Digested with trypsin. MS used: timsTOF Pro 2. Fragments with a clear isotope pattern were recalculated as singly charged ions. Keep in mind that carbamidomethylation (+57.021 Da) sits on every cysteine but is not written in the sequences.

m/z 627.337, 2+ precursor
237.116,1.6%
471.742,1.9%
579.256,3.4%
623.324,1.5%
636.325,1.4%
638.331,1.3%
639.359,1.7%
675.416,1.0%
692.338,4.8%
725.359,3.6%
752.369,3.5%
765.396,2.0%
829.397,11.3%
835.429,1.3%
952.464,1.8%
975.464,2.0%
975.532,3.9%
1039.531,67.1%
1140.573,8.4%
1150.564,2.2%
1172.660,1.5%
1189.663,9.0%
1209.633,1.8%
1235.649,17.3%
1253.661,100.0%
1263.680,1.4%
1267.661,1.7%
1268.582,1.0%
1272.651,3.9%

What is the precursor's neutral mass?
Neutral mass: 1252.659 Da; formula: (m/z − 1.00728) × 2.

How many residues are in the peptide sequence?
10 residues.

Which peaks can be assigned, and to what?
471.742 (y(7)++), 579.256 (y(4)+), 675.416 (b(6)+), 692.338 (y(5)+), 765.396 (y(6)-CH4SO+), 829.397 (y(6)+), 975.532 (y(8)-CH4SO+), 1039.531 (y(8)+), 1140.573 (y(9)+), 1253.661 (p+)

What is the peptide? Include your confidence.
LTPLHLEM(+15.99)QR
Confidence: secure

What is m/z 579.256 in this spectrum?
m/z 579.256 corresponds to y(4)+, i.e. the last 4 residues (EMQR), charge 1+.